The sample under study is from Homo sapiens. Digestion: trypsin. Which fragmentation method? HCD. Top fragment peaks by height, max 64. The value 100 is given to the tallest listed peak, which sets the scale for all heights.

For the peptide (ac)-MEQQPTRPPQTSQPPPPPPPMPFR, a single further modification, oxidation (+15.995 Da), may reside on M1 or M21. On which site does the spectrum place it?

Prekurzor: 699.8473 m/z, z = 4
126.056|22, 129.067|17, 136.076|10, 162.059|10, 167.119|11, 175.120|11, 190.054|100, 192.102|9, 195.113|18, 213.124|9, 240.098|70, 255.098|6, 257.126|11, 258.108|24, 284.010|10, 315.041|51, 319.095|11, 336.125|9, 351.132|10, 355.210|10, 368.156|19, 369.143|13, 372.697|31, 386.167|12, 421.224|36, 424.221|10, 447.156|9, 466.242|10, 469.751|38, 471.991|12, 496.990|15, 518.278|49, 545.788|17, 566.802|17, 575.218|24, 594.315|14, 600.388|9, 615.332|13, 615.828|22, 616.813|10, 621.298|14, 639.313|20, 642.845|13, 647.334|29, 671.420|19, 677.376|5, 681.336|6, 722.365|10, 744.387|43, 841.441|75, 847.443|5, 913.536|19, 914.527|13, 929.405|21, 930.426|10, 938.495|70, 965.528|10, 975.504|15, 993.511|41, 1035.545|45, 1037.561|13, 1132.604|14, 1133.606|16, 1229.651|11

The modification must be on M1, not on M21, to fit b1 at 190.054, y7 at 841.441 and y8 at 938.495. The peptide is (ac)-M(ox)EQQPTRPPQTSQPPPPPPPMPFR, with the modification on M1.

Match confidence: 0.99
Assignments: a1 at 162.059, int PP-CO at 167.119, y1 at 175.120, b1 at 190.054, int PP at 195.113, int EQ-H2O at 240.098, b2-CH4SO at 255.098, int QQ at 257.126, int EQ at 258.108, b2 at 319.095, int PTR at 355.210, int EQQ-H2O at 368.156, y6++ at 372.697, int EQQ at 386.167, y7++ at 421.224, int PPQT at 424.221, b3 at 447.156, y8++ at 469.751, y9++ at 518.278, y10++ at 566.802, b4 at 575.218, y11++ at 615.332, int PPQTSQ at 639.313, y5 at 647.334, int PTRPPQ at 677.376, y6 at 744.387, y7 at 841.441, y8 at 938.495, y9 at 1035.545, y10 at 1132.604, y10 M+1 at 1133.606, y11 at 1229.651